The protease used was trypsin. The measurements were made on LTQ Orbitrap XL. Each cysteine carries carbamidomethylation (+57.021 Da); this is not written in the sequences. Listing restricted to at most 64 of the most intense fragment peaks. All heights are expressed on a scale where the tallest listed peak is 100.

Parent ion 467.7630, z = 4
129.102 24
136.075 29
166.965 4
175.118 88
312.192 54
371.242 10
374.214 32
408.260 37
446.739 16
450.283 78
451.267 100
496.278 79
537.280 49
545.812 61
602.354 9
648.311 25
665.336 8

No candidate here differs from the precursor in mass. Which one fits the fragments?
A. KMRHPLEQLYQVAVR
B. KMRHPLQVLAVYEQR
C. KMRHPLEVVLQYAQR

C, peptide KMRHPLEVVLQYAQR.

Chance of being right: 99%
Interpreted peaks: 136.075 -> imm. Y, 175.118 -> y1, 374.214 -> y3, 446.739 -> b7++, 496.278 -> b8++, 537.280 -> y4, 545.812 -> b9++, 602.354 -> b10++, 648.311 -> y5-NH3, 665.336 -> y5